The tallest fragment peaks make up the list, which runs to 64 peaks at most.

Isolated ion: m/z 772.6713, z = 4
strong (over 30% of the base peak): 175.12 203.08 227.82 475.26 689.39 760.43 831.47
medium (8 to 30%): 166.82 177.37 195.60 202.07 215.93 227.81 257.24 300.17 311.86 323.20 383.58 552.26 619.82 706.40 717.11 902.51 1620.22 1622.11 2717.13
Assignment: AFSVLAAGLGLGVAALGGAIGM[Oxidation]GNTAAATIAGTAR
Match probability: 60%
Measured neutral mass: 3086.656 Da
What each peak is:
175.12  y1
475.26  y5
689.39  y7
760.43  y8
831.47  y9
902.51  y10

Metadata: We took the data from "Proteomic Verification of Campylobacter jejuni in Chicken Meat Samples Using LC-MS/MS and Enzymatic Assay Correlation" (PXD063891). Species: Campylobacter jejuni. Experimental condition: material: bacterial colonies isolated from retail chicken meat; medium: selective agar, microaerobic, 37 °C; extract: whole-cell lysate, in-gel trypsin digest. enzyme=trypsin. MS used: Orbitrap Exploris 240.